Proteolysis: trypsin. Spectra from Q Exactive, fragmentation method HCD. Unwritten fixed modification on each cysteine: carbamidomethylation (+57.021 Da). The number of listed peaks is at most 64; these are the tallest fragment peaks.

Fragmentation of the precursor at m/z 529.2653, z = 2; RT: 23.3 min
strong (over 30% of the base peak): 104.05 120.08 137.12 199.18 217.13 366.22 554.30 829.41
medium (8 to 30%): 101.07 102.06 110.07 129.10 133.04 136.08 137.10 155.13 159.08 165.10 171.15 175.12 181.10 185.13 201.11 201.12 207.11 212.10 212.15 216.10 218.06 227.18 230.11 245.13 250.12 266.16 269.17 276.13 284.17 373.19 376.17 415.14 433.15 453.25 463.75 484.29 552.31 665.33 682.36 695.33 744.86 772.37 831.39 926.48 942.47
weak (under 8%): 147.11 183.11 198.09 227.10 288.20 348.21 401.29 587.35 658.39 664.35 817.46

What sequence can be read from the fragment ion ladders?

Precursor record: m/z 529.2653 | charge 2+ | neutral mass 1056.516 Da.

From a start of water plus a proton (19.018), the y ions read from the C-terminal end:
y1 155.13: +136.11 = K(+8.01)
y2 212.15: +57.02 = G
y3 269.17: +57.02 = G
y4 366.22: +97.05 = P
y5 453.25: +87.03 = S
y6 554.30: +101.05 = T
y7 682.36: +128.06 = Q
y9 926.48: +244.12 = a gap that may be F + P, or L/I + M (this step gives no order)
Delta (MH+ - last y): 131.04 = M

These steps get as far as M[gap 244.12]QTSPGGK(+8), leaving the gaps open.

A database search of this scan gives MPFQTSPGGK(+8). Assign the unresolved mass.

Gap 244.12 -> PF (244.121)
The peptide's calculated mass is 1056.515 Da.

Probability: 99%
Labelled peaks: 101.07 (imm. Q), 104.05 (imm. M), 120.08 (imm. F), 137.12 (y1-H2O), 155.13 (y1), 201.11 (a2), 212.10 (PGG internal), 212.15 (y2), 269.17 (y3), 348.21 (y4-H2O), 366.22 (y4), 373.19 (PFQ internal), 376.17 (b3), 453.25 (y5), 463.75 (y9^2), 554.30 (y6), 664.35 (y7-H2O), 665.33 (y7-NH3), 682.36 (y7), 926.48 (y9)